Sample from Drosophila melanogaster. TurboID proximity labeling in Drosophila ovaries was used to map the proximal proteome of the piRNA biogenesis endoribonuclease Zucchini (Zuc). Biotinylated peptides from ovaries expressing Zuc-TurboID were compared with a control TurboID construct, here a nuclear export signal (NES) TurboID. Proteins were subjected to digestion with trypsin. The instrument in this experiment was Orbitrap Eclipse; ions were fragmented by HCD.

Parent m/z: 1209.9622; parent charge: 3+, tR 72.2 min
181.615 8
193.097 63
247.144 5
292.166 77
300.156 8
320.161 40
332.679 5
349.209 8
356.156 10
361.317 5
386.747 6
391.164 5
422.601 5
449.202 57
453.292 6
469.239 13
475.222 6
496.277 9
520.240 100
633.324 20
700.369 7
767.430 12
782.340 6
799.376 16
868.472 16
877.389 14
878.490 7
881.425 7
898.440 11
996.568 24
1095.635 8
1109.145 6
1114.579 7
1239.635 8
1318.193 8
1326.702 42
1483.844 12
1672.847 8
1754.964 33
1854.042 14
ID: (cam)-YVEAIEDVPSGNIC(cam)GLVGVDQFLVKTGTITTFK
Chance of being right: 0.40
Close rivals: none in contention
Measured neutral mass: 3626.865 Da
Labelled peaks: a1 (193.097); a2 (292.166); int. VEA (300.156); b2 (320.161); int. PSGN (356.156); int. DQF (391.164); b3 (449.202); int. PSGNI (469.239); y4 (496.277); b4 (520.240); b5 (633.324); y7 (767.430); y8 (868.472); b7 (877.389); y9 (996.568); y10 (1095.635); y25-NH3++ (1318.193); y25++ (1326.702); y13 (1483.844); y16 (1754.964); y17 (1854.042)